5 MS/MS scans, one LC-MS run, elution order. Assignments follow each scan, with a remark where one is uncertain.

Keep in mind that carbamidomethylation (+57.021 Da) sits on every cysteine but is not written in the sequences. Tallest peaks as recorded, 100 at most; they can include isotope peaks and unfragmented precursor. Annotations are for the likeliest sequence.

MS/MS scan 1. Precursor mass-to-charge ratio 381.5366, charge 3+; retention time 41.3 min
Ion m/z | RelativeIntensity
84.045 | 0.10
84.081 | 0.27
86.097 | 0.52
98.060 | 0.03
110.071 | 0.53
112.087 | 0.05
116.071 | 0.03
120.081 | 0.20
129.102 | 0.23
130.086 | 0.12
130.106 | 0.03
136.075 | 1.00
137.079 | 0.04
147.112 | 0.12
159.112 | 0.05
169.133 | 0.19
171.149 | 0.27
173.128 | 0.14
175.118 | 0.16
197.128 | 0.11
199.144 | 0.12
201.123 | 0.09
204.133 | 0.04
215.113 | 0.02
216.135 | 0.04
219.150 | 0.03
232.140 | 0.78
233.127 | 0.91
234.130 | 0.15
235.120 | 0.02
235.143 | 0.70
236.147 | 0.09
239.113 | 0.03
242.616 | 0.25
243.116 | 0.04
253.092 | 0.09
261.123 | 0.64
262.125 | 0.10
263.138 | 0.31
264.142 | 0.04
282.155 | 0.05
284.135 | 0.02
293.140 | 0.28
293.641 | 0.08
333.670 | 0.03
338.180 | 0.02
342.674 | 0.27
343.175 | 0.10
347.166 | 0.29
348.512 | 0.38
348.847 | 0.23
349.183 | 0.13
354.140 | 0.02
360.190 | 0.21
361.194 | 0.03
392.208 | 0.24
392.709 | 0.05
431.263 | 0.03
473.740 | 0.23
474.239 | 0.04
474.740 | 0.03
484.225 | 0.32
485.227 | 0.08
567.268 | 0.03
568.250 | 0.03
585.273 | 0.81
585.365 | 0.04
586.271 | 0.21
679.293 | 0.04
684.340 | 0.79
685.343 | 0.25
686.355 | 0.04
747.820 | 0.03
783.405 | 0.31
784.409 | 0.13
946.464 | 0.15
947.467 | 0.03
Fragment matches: nothing assigned
Best match: unidentified
Neutral mass: 1141.588 Da

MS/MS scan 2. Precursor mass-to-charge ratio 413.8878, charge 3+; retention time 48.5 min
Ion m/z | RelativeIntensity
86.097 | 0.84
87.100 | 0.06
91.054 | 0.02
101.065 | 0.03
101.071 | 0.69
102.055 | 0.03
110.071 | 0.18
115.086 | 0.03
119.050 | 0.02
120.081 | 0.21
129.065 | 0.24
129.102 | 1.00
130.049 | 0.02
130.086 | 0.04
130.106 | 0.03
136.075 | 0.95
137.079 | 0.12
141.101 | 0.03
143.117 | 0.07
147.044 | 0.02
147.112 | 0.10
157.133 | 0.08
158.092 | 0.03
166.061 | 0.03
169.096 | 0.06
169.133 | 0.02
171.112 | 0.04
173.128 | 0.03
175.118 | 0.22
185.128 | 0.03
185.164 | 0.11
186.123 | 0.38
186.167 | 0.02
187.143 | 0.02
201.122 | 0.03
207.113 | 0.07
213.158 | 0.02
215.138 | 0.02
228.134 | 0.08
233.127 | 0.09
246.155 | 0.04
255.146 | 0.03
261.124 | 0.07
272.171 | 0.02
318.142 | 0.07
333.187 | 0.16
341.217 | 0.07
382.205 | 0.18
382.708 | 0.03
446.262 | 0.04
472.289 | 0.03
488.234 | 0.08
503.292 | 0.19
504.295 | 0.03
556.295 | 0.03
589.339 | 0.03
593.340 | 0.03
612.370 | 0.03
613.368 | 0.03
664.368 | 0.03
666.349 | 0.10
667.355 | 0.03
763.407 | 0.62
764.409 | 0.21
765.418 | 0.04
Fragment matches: nothing assigned
Best match: unknown
Neutral mass: 1238.642 Da

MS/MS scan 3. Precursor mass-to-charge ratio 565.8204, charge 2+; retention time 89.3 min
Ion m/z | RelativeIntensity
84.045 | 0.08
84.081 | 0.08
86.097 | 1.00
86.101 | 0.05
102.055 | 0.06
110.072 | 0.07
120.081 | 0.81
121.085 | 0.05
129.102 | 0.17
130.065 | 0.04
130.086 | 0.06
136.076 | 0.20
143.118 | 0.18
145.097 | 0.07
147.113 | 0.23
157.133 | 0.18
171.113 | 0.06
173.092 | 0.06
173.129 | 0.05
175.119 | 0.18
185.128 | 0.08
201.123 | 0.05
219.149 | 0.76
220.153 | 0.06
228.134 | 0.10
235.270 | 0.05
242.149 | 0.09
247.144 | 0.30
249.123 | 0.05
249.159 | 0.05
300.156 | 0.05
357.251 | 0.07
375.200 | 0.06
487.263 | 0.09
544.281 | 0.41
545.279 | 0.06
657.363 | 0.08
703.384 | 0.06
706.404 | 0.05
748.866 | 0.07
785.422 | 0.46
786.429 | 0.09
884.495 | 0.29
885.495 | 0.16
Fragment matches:
175.119  y1
487.263  y4
544.281  y5
657.363  y6
785.422  y8
884.495  y9
247.144  b2
219.149  a2
143.118  int IG-CO
157.133  int AI-CO
171.113  int IG
185.128  int AI
228.134  int VGA
242.149  int GAI
86.097  Imm-L/I
120.081  Imm-F
121.085  Imm-F iso1
220.153  a2 iso1
545.279  y5 iso1
786.429  y8 iso1
885.495  y9 iso1
Best match: FVVGAIGPTNR, probable
Precursor error: +1.6 ppm
Intensity explained: 75%
Neutral mass: 1129.626 Da

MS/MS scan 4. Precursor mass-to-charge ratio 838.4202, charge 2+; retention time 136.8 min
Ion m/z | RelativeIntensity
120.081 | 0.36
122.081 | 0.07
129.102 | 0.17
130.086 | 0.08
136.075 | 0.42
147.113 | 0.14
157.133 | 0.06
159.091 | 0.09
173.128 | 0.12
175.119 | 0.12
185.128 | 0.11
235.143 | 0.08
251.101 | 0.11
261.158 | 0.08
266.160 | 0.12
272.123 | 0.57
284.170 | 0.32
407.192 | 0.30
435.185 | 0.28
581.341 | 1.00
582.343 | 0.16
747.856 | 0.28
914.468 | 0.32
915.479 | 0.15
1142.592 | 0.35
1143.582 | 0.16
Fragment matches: nothing assigned
Best match: unidentified
Neutral mass: 1674.826 Da

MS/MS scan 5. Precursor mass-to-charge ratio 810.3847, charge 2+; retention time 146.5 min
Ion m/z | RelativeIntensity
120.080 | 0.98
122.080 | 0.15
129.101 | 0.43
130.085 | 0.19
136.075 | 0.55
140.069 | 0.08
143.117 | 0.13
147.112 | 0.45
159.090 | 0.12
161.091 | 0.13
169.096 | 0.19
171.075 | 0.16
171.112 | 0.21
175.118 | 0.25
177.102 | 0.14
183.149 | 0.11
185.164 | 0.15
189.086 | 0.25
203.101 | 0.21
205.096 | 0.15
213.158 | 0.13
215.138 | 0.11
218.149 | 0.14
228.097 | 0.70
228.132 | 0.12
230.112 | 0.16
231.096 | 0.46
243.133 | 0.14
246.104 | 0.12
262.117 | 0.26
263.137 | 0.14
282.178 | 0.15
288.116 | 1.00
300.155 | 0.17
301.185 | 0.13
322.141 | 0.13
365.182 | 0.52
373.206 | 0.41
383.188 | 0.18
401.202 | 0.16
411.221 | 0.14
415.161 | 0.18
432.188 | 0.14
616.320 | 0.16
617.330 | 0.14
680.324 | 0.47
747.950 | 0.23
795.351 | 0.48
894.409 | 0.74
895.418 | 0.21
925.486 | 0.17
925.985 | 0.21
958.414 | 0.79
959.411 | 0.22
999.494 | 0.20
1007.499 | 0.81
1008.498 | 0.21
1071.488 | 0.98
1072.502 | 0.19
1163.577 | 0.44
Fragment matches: nothing assigned
Best match: none found
Neutral mass: 1618.755 Da

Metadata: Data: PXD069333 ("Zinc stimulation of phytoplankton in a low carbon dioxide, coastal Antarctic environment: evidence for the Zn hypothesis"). Shipboard incubation experiments with natural coastal Antarctic phytoplankton communities tested whether zinc, iron and vitamin B12 limit growth. Seawater was amended with iron, zinc, B12, combinations, or the iron chelator desferrioxamine B, and the biomass was analysed by metaproteomics to detect zinc and iron stress proteins. Sample conditions: organism: marine phytoplankton community (marine metagenome); material: seawater particulate biomass on GFF filter; setting: coastal Antarctic surface ocean, shipboard incubation; treatment: iron + zinc. Proteins were proteolysed with trypsin. Recorded on Orbitrap Fusion.